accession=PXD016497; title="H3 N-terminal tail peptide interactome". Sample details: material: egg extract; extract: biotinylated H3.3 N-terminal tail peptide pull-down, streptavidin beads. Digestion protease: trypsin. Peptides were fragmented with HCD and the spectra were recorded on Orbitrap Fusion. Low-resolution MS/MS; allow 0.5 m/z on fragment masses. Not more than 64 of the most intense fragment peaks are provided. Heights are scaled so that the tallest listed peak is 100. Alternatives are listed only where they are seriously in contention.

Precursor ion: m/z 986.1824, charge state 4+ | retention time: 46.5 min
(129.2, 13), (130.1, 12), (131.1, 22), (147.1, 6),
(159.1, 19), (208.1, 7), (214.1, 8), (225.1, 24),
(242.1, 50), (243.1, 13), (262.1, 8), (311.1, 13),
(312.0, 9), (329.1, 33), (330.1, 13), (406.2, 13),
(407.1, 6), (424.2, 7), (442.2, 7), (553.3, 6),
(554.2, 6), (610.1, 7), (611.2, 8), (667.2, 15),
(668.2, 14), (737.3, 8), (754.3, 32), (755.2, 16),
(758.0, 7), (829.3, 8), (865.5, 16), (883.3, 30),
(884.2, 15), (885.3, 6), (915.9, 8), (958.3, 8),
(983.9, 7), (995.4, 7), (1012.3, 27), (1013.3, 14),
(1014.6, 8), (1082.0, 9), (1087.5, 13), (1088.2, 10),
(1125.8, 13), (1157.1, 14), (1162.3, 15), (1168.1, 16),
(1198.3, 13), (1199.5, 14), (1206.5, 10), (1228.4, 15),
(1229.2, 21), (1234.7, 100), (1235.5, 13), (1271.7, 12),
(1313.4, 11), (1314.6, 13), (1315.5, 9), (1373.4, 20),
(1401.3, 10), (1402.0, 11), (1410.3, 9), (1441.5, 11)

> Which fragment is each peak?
[(147.1, "y1 +K"), (262.1, "y2 +D"), (406.2, "y4 +GS"), (610.1, "y6 +GF"), (667.2, "y7 +G"), (754.3, "y8 +S"), (883.3, "y9 +E"), (1012.3, "y10 +E"), (1198.3, "y11 +W"), (1313.4, "y12 +D"), (1441.5, "y14 +GA"), (1157.1, "y21^2+"), (1401.3, "y25^2+"), (1234.7, "y33^3+"), (242.1, "b2 +LQ"), (329.1, "b3 +S"), (737.3, "y8-NH3"), (225.1, "b2-NH3"), (311.1, "b3-H2O"), (424.2, "b4-H2O"), (995.4, "b9-H2O"), (214.1, "a2"), (159.1, "W immonium"), (755.2, "y8 iso1"), (884.2, "y9 iso1")]

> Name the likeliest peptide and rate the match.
{"LQSLQISNEKEDDENENKEEQGADWEESGGFGSDK": 0.99}